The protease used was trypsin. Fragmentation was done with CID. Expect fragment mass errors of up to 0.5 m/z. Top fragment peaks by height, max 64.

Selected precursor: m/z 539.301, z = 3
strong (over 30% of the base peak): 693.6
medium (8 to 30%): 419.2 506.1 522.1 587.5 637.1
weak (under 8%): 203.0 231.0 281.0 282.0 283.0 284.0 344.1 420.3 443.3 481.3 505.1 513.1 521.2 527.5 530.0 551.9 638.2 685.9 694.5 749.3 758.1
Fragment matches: 587.5: y12++; 637.1: y13++; 693.6: y14++; 758.1: y15++; 506.1: y15+++; 231.0: b2+; 203.0: a2+
Interpretation: TELVAAIAEDAGLSKK
Certainty: 90%
Alternative assignments: none close
Chemical formula: C70H122N18O25
Monoisotopic mass: 1614.8829 Da
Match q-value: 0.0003
Protein's organism: Butyrivibrio fibrisolvens
Neutral mass: 1614.881 Da